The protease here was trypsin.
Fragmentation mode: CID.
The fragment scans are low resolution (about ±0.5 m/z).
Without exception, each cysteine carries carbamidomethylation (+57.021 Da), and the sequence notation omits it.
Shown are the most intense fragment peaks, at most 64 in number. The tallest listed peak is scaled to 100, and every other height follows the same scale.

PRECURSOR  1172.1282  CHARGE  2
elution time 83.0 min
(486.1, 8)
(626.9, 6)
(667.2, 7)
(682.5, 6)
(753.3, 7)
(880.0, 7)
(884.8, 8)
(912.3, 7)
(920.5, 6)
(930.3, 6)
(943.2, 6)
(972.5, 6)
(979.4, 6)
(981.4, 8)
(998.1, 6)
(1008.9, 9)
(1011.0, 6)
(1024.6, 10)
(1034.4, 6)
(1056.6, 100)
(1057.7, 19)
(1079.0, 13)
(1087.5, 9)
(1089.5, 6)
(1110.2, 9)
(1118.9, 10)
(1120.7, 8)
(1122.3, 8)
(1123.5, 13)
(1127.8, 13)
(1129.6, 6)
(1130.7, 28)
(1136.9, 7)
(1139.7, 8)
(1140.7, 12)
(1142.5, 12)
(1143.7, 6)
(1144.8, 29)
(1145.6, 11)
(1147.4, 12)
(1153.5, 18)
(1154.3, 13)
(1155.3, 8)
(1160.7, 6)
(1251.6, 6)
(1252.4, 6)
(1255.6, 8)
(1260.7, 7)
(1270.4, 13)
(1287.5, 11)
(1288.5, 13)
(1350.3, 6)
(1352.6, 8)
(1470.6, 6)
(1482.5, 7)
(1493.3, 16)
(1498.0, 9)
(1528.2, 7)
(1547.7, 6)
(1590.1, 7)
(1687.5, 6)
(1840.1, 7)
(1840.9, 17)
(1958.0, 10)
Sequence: SIFGVPVEEETVPYPSLIPAAK
Confidence: 0.90
Alternatives: none
Mods: none; Formula: C110H171N23O33; Calculated mass: 2342.2410 Da; Error: +0.4 ppm; Cleavages seen: 5 of 21; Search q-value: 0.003; Neutral mass: 2342.242 Da
Explained peaks:
ion	m/z
y10	1056.6
y10 M+1	1057.7
b12	1287.5
b18	1958.0
b10	1087.5
b5-18	486.1
y17	1840.1
b14	1547.7
y17^2	920.5